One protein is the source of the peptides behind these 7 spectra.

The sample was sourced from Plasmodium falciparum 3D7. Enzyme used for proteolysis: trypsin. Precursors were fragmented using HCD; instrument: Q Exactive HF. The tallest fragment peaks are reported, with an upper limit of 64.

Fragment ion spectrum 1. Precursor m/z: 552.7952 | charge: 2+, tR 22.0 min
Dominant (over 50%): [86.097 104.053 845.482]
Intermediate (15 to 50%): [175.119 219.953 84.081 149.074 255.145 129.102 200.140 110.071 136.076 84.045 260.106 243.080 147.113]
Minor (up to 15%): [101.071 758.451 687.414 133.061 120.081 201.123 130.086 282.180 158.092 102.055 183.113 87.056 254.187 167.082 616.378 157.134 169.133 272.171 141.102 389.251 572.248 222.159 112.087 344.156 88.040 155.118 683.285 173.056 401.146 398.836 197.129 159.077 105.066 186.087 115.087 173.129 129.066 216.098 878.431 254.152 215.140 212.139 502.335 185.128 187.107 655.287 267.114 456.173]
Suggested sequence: MQSAANITLR, very strong, 99%
Interpreted peaks: 175.119 (y1) | 389.251 (y3) | 502.335 (y4) | 616.378 (y5) | 687.414 (y6) | 758.451 (y7) | 845.482 (y8) | 260.106 (b2) | 158.092 (y1-NH3) | 243.080 (b2-NH3) | 401.146 (b4-NH3) | 344.156 (int(SAAN)) | 84.045 (Imm-Q-NH3) | 86.097 (Imm-L/I) | 87.056 (Imm-N) | 101.071 (Imm-Q) | 104.053 (Imm-M) | 112.087 (Imm-R-NH3)

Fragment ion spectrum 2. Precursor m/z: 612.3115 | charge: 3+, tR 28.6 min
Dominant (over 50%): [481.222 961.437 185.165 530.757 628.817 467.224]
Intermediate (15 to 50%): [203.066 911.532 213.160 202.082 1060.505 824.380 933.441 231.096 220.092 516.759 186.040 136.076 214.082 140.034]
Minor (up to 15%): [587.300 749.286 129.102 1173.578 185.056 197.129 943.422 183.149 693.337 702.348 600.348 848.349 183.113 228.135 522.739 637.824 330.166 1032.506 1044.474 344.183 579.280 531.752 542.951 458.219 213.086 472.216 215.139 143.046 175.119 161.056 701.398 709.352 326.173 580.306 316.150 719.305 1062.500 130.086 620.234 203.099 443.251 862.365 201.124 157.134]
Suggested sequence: VLETHEDHVITEVLNS, very strong, 99%
Interpreted peaks: 220.092 (y2) | 213.160 (b2) | 443.251 (b4) | 580.306 (b5) | 709.352 (b6) | 824.380 (b7) | 961.437 (b8) | 481.222 (b8++) | 1060.505 (b9) | 530.757 (b9++) | 587.300 (b10++) | 637.824 (b11++) | 702.348 (b12++) | 202.082 (y2-H2O) | 203.066 (y2-NH3) | 316.150 (y3-NH3) | 943.422 (b8-H2O) | 472.216 (b8-H2O++) | 628.817 (b11-H2O++) | 693.337 (b12-H2O++) | 185.165 (a2) | 933.441 (a8) | 1032.506 (a9) | 197.129 (int(IT-H2O)) | 213.086 (int(ET-H2O)) | 215.139 (int(IT)) | 228.135 (int(LN)) | 231.096 (int(ET)) | 326.173 (int(LET-H2O)) | 330.166 (int(TEV)) | 344.183 (int(LET))

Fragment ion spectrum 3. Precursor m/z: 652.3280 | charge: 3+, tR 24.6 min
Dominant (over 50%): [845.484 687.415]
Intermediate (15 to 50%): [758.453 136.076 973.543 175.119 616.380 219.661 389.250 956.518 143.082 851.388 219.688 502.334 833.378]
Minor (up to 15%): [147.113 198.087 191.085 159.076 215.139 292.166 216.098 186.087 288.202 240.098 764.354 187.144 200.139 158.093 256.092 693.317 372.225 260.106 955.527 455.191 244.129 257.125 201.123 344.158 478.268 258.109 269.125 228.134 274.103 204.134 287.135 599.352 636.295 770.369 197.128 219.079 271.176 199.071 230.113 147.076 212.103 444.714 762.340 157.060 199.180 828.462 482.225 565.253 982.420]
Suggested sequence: YKN(deam)SAAGASMQSAANITLR, strong, 95%
Interpreted peaks: 175.119 (y1) | 288.202 (y2) | 389.250 (y3) | 502.334 (y4) | 616.380 (y5) | 687.415 (y6) | 758.453 (y7) | 845.484 (y8) | 973.543 (y9) | 292.166 (b2) | 565.253 (b5) | 636.295 (b6) | 693.317 (b7) | 764.354 (b8) | 851.388 (b9) | 982.420 (b10) | 158.093 (y1-NH3) | 271.176 (y2-NH3) | 372.225 (y3-NH3) | 599.352 (y5-NH3) | 828.462 (y8-NH3) | 955.527 (y9-H2O) | 956.518 (y9-NH3) | 478.268 (y9-H2O++) | 833.378 (b9-H2O) | 143.082 (int(AA)) | 159.076 (int(SA)) | 186.087 (int(AN)) | 187.144 (int(IT-CO)) | 191.085 (int(SM-CO)) | 197.128 (int(IT-H2O)) | 198.087 (int(QS-H2O)) | 200.139 (int(NI-CO)) | 212.103 (int(SAA-H2O)) | 215.139 (int(IT)) | 216.098 (int(QS)) | 219.079 (int(SM)) | 228.134 (int(NI)) | 230.113 (int(SAA)) | 244.129 (int(KN(deam))) | 256.092 (int(N(deam)SA-H2O)) | 257.125 (int(AAN)) | 260.106 (int(MQ)) | 269.125 (int(QSA-H2O)) | 274.103 (int(N(deam)SA)) | 287.135 (int(QSA)) | 344.158 (int(SAAN)) | 136.076 (Imm-Y)

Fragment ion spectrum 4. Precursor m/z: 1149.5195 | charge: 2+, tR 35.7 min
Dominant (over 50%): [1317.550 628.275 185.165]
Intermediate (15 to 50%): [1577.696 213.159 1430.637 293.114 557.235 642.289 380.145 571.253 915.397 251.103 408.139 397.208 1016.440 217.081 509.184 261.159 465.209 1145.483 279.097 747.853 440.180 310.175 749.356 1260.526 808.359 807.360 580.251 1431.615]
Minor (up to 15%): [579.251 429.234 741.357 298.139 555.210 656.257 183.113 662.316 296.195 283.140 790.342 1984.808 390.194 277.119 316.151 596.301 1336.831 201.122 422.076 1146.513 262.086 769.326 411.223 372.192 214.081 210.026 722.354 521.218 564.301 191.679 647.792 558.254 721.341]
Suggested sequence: LVTDYEFLGDETC(pam)IAC(cam)SYK, strong, 90%
Interpreted peaks: 310.175 (y2) | 397.208 (y3) | 557.235 (y4) | 628.275 (y5) | 741.357 (y6) | 915.397 (y7) | 1016.440 (y8) | 1145.483 (y9) | 1260.526 (y10) | 1317.550 (y11) | 1430.637 (y12) | 1577.696 (y13) | 1984.808 (y16) | 213.159 (b2) | 429.234 (b4) | 721.341 (b6) | 296.195 (b3-H2O) | 411.223 (b4-H2O) | 185.165 (a2) | 183.113 (int(VT-H2O)) | 201.122 (int(VT)) | 217.081 (int(TD)) | 251.103 (int(SY)) | 261.159 (int(FL)) | 277.119 (int(EF)) | 279.097 (int(DY)) | 293.114 (int(YE)) | 298.139 (int(VTD-H2O)) | 316.151 (int(VTD)) | 380.145 (int(TDY)) | 408.139 (int(DYE)) | 440.180 (int(YEF)) | 509.184 (int(TDYE)) | 555.210 (int(DYEF))

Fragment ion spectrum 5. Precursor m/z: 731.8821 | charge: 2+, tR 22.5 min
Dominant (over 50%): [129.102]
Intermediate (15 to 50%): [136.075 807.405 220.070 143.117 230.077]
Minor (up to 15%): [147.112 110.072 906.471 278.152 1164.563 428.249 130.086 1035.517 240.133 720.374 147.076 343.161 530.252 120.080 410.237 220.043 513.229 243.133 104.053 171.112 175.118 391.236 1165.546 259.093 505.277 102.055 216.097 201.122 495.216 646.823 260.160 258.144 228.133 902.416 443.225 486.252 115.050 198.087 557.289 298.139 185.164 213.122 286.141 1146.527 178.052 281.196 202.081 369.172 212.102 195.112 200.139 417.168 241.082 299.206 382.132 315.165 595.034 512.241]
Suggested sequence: GIKEEVSGGTNLMK, very strong, 99%
Interpreted peaks: 147.112 (y1) | 278.152 (y2) | 391.236 (y3) | 505.277 (y4) | 720.374 (y7) | 807.405 (y8) | 906.471 (y9) | 1035.517 (y10) | 1164.563 (y11) | 646.823 (y12++) | 171.112 (b2) | 299.206 (b3) | 428.249 (b4) | 557.289 (b5) | 129.102 (y1-H2O) | 130.086 (y1-NH3) | 1146.527 (y11-H2O) | 281.196 (b3-H2O) | 410.237 (b4-H2O) | 143.117 (a2) | 198.087 (int(GGT-H2O)) | 202.081 (int(SGG)) | 216.097 (int(GGT)) | 486.252 (int(KEEV)) | 102.055 (Imm-E) | 104.053 (Imm-M)

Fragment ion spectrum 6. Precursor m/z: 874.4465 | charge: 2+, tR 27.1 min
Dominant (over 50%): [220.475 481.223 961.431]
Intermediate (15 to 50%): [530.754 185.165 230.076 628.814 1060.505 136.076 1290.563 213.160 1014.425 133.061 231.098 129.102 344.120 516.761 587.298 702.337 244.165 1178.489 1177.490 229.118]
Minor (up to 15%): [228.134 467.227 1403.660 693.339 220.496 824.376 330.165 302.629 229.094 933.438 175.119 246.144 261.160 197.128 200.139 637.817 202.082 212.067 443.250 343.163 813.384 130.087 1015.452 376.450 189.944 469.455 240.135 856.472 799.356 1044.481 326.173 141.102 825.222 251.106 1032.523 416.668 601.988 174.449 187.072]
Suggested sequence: VLETHEDHVITEVLN, very strong, 99%
Interpreted peaks: 133.061 (y1) | 246.144 (y2) | 213.160 (b2) | 443.250 (b4) | 824.376 (b7) | 961.431 (b8) | 481.223 (b8++) | 1060.505 (b9) | 530.754 (b9++) | 587.298 (b10++) | 637.817 (b11++) | 1403.660 (b12) | 702.337 (b12++) | 228.134 (y2-H2O) | 229.118 (y2-NH3) | 628.814 (b11-H2O++) | 693.339 (b12-H2O++) | 185.165 (a2) | 933.438 (a8) | 231.098 (int(ET)) | 330.165 (int(TEV))

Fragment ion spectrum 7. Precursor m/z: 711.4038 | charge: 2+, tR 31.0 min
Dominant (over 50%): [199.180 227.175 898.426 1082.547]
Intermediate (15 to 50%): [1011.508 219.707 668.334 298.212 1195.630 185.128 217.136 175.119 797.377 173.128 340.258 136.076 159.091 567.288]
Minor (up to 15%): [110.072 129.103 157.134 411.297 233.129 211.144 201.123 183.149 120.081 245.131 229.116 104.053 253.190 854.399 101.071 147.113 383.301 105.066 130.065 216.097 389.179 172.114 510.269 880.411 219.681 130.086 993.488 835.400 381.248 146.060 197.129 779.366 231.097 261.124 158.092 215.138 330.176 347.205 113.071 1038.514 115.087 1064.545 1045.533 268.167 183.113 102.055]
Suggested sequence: LIIALTETGYTAR, very strong, 99%
Interpreted peaks: 175.119 (y1) | 347.205 (y3) | 510.269 (y4) | 567.288 (y5) | 668.334 (y6) | 797.377 (y7) | 898.426 (y8) | 1011.508 (y9) | 1082.547 (y10) | 1195.630 (y11) | 227.175 (b2) | 340.258 (b3) | 411.297 (b4) | 158.092 (y1-NH3) | 330.176 (y3-NH3) | 779.366 (y7-H2O) | 880.411 (y8-H2O) | 1064.545 (y10-H2O) | 199.180 (a2) | 383.301 (a4) | 157.134 (int(IA-CO)) | 185.128 (int(IA)) | 197.129 (int(LT-H2O)) | 215.138 (int(LT)) | 231.097 (int(TE)) | 298.212 (int(IIA)) | 102.055 (Imm-E) | 136.076 (Imm-Y)

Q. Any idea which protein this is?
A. Pyruvate kinase (PF3D7_0626800, C6KTA4).

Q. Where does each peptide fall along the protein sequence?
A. YKNSAAGASMQSAANITLR (6-24), MQSAANITLR (15-24), LVTDYEFLGDETCIACSYK (128-146), VLETHEDHVITEVLN (169-183), VLETHEDHVITEVLNS (169-184), LIIALTETGYTAR (412-424), GIKEEVSGGTNLMK (493-506).

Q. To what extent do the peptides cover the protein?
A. A total of 81 of 511 residues (16%).